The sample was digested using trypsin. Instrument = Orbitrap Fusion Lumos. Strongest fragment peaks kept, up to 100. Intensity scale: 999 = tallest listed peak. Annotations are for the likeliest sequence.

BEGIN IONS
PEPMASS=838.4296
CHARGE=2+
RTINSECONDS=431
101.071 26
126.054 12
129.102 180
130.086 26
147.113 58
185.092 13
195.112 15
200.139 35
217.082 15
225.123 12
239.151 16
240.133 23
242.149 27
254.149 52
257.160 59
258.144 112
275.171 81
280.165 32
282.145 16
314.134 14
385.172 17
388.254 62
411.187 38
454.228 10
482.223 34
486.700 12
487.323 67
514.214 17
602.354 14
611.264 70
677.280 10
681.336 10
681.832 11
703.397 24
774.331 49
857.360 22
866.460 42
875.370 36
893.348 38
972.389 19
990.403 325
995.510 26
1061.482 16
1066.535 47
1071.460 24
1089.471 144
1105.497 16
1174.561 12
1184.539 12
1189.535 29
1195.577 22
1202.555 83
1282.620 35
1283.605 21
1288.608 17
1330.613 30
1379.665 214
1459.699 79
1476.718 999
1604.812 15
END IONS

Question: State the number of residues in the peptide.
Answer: 15 residues in total.

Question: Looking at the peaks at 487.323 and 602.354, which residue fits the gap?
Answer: The gap equals 115.031 and corresponds to aspartate (D), which has a residue mass of 115.027.

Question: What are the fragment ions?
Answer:
147.113	y1
275.171	y2
388.254	y3
487.323	y4
602.354	y5
703.397	y6
866.460	y7
995.510	y8
1066.535	y9
1195.577	y10
1282.620	y11
1379.665	y12
1476.718	y13
1604.812	y14
200.139	b2
1189.535	b11
1288.608	b12
129.102	y1-H2O
130.086	y1-NH3
257.160	y2-H2O
258.144	y2-NH3
681.336	y12-H2O++
1459.699	y13-NH3
280.165	b3-NH3
185.092	internal-PS
195.112	internal-PP
217.082	internal-SE
242.149	internal-LQ
282.145	internal-PPS
314.134	internal-PSE
385.172	internal-PSEA
411.187	internal-PPSE
482.223	internal-PPSEA
514.214	internal-PSEAE
611.264	internal-PPSEAE
677.280	internal-PSEAEY
101.071	immonium Q
681.832	y12-H2O++ 13C

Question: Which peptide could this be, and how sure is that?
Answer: AKPPSEAEYTDVLQK
Probability: 99%

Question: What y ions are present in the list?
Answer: y1, y2, y3, y4, y5, y6, y7, y8, y9, y10, y11, y12, y13 and y14.